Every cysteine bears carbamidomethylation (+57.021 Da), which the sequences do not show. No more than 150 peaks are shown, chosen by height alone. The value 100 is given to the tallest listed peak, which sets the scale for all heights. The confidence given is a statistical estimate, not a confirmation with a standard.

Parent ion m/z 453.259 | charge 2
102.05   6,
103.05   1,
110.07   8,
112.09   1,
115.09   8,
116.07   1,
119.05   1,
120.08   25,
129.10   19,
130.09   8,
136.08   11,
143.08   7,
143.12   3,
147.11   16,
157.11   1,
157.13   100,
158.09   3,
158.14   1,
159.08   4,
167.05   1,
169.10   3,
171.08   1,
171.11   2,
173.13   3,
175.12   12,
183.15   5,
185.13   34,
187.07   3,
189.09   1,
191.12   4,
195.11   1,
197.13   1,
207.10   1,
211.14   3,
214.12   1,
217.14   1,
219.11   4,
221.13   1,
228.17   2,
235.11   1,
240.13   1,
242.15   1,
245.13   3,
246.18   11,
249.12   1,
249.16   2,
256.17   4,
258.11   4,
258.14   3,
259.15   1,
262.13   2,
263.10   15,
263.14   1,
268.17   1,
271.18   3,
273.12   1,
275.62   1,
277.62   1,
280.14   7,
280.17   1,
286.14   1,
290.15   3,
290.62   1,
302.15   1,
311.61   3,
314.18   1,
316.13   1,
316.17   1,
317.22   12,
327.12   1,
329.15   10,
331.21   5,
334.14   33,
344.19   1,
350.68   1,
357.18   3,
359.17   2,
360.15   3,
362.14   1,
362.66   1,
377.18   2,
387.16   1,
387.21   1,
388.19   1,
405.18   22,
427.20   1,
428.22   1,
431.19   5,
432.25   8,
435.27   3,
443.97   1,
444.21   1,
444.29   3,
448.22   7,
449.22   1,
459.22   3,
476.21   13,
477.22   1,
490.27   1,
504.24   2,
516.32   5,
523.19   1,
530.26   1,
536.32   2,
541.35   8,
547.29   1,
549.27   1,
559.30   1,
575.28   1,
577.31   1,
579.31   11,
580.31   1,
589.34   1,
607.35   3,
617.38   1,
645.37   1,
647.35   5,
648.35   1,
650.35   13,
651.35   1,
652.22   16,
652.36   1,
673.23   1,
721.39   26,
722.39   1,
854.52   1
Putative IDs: {"ALAAFDAVK": "99%"}
Modifications: none
Theoretical neutral mass: 904.5018 Da
Peaks accounted for: 115.09 is int AA-CO, 120.08 is Imm-F, 129.10 is y1-H2O, 130.09 is y1-NH3, 143.08 is int AA, 143.12 is int AV-CO, 147.11 is y1, 157.13 is a2, 158.14 is a2 iso1, 159.08 is int DA-CO, 171.11 is int AV, 185.13 is b2, 187.07 is int DA, 191.12 is int AF-CO, 219.11 is int AF, 228.17 is a3, 235.11 is int FD-CO, 246.18 is y2, 256.17 is b3, 263.10 is int FD, 286.14 is int DAV, 290.15 is int AAF, 317.22 is y3, 334.14 is int AFD, 405.18 is int AAFD, 432.25 is y4, 579.31 is y5, 580.31 is y5 iso1, 650.35 is y6, 651.35 is y6 iso1, 721.39 is y7, 722.39 is y7 iso1

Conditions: Cleavage enzyme: trypsin. Measured on Q Exactive.